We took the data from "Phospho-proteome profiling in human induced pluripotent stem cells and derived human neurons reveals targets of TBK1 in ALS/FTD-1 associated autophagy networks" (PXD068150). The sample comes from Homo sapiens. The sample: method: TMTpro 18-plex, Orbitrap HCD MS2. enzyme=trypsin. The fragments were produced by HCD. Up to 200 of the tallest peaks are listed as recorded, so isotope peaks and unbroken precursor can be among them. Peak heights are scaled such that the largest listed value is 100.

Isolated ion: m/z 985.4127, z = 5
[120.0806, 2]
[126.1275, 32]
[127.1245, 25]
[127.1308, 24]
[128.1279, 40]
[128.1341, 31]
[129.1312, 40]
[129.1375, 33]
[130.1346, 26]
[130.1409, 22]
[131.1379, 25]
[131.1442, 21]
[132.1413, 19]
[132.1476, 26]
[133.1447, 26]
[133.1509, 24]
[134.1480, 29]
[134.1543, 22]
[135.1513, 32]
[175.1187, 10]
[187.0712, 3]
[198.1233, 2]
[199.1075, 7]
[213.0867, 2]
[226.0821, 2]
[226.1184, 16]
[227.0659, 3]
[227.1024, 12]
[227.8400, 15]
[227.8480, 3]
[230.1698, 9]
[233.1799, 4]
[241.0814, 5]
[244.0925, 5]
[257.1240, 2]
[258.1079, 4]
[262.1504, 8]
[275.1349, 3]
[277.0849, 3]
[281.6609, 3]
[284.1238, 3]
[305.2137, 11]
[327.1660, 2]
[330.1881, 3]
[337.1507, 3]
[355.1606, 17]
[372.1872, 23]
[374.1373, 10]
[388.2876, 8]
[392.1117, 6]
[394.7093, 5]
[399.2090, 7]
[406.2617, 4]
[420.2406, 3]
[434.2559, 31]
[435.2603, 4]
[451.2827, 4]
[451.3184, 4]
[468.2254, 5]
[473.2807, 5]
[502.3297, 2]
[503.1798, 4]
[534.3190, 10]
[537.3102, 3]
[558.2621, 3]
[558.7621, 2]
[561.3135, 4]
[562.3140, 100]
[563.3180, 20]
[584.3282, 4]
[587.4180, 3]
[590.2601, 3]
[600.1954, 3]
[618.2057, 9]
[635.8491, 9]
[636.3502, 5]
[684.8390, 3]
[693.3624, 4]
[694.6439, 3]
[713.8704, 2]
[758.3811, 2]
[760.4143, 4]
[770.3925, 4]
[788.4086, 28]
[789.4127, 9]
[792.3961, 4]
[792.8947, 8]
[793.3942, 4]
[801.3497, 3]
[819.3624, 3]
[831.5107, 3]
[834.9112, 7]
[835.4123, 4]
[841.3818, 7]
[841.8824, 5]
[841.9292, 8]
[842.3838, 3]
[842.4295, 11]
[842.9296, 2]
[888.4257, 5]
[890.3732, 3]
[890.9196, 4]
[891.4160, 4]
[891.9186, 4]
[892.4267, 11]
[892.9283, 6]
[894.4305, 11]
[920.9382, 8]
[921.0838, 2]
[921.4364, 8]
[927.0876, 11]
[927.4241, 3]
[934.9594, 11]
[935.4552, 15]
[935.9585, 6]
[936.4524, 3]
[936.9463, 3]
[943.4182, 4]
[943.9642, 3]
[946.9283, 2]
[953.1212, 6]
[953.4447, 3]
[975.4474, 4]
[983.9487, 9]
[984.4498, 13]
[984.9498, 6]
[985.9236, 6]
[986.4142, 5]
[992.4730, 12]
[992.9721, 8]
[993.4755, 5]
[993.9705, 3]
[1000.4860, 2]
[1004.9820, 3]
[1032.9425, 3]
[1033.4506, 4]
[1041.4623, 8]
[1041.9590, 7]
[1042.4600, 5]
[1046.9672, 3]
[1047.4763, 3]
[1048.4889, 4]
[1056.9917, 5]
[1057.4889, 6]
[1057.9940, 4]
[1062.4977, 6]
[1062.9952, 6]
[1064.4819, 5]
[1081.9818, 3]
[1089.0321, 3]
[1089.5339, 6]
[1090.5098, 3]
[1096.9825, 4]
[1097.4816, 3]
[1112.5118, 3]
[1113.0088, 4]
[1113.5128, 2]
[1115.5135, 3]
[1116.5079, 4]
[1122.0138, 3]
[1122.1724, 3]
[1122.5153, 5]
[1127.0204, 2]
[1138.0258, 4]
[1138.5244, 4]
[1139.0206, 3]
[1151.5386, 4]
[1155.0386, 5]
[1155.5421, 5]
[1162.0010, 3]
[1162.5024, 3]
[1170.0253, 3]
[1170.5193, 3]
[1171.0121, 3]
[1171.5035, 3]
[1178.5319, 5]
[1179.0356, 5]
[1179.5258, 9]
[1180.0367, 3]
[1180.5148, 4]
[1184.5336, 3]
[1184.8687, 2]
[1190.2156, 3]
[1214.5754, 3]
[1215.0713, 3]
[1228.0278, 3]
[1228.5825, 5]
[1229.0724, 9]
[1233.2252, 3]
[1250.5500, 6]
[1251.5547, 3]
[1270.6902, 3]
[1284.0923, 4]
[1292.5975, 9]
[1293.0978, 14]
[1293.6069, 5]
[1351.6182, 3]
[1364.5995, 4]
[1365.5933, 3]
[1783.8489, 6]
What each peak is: 175.1187 is y1, 262.1504 is y2, 399.2090 is y3, 831.5107 is y4, 473.2807 is y5²⁺, 537.3102 is y6²⁺, 684.8390 is y8²⁺, 890.3732 is y11²⁺, 1032.9425 is y14²⁺, 434.2559 is b1, 562.3140 is b2, 788.4086 is b4, 1064.4819 is b6, 1250.5500 is b8, 1364.5995 is b9, 1046.9672 is b12²⁺, 1270.6902 is y8-H3PO4, 635.8491 is y8-H3PO4²⁺, 693.3624 is y9-H3PO4²⁺, 841.3818 is y11-H3PO4²⁺, 890.9196 is y12-H3PO4²⁺, 770.3925 is b4-H2O, 1000.4860 is b6-CH4SO, 1115.5135 is b7-CH4SO, 1138.0258 is b14-H3PO4²⁺, 406.2617 is a1, 534.3190 is a2, 760.4143 is a4, 337.1507 is int(QPE-H2O), 355.1606 is int(QPE), 374.1373 is int(PEM[+15.9949]), 392.1117 is int(M[+15.9949]ED), 503.1798 is int(PEM[+15.9949]E), 618.2057 is int(PEM[+15.9949]ED), 842.4295 is int(EK[+304.2071]S[+79.9663]I), 305.2137 is tag ion, 126.1275 is reporter ion, 127.1245 is reporter ion, 127.1308 is reporter ion, 128.1279 is reporter ion, 128.1341 is reporter ion, 129.1312 is reporter ion, 129.1375 is reporter ion, 130.1346 is reporter ion, 130.1409 is reporter ion, 131.1379 is reporter ion, 131.1442 is reporter ion, 132.1413 is reporter ion, 132.1476 is reporter ion, 133.1447 is reporter ion, 133.1509 is reporter ion, 134.1480 is reporter ion, 134.1543 is reporter ion, 135.1513 is reporter ion, 435.2603 is b1+i, 563.3180 is b2+i, 636.3502 is y8-H3PO4²⁺+i, 789.4127 is b4+i, 841.8824 is y11-H3PO4²⁺+i, 842.3838 is y11-H3PO4²⁺+2i, 891.4160 is y12-H3PO4²⁺+i, 891.9186 is y12-H3PO4²⁺+2i, 1033.4506 is y14²⁺+i, 1047.4763 is b12²⁺+i, 1116.5079 is b7-CH4SO+i, 1138.5244 is b14-H3PO4²⁺+i, 1139.0206 is b14-H3PO4²⁺+2i, 1251.5547 is b8+i, 1365.5933 is b9+i
Likeliest peptide: [+304.2071]-EQPEM[+15.9949]EDANS[+79.9663]EK[+304.2071]S[+79.9663]INEENGEVS[+79.9663]EDQS[+79.9663]QNK[+304.2071]HSR
Match confidence: highly likely, 90%
Mods: a TMTpro tag on the N-terminus, oxidation on M5, phosphorylation on S10, a TMTpro tag on K12, phosphorylation on S13, phosphorylation on S22, phosphorylation on S26 and a TMTpro tag on K29 | Elemental formula: C168[13C]21H307N49[15N]6O87P4S | Theoretical neutral mass: 4922.0487 Da | Matched intensity: 58% | Protein: Serine/threonine-protein kinase PRP4 homolog (PRP4K, Q13523) | Position in protein: 11-42 | Stretches of unproven order: P3-E4, M5-E6, D7-A8, S10-K12, S13-N18, G19-V21, S22-D24, Q25-S26